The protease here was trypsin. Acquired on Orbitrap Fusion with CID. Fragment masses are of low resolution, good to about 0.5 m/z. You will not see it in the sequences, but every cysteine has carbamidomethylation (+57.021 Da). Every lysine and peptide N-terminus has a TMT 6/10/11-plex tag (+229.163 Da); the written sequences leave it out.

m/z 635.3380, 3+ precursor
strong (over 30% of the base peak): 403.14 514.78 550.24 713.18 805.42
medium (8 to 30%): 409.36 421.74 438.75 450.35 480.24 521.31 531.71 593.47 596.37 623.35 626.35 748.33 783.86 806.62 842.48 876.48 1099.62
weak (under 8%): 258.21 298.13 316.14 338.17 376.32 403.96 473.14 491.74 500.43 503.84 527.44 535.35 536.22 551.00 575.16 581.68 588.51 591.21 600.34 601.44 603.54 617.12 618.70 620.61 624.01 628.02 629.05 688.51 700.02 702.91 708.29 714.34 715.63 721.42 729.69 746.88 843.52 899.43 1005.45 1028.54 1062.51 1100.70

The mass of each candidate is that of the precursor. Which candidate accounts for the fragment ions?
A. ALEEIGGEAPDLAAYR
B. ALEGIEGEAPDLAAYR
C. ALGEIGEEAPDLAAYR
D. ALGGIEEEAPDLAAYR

B, which is ALEGIEGEAPDLAAYR.

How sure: 0.99
Fragment assignments: y(2) 338.17, y(7) 2+ 403.14, y(3) 409.36, b(6) 2+ 421.74, y(8) 2+ 438.75, b(7) 2+ 450.35, y(4) 480.24, b(8) 2+ 514.78, y(10) 2+ 531.71, b(9) 2+ 550.24, y(5) 593.47, y(11) 2+ 596.37, b(4) 600.34, y(6) 708.29, b(12) 2+ 713.18, b(13) 2+ 748.33, b(14) 2+ 783.86, y(7) 805.42, y(7) M+1 806.62, b(6) 842.48, b(6) M+1 843.52, y(8) 876.48, b(7) 899.43, y(9) 1005.45, b(8) 1028.54, y(10) 1062.51, b(9) 1099.62, b(9) M+1 1100.70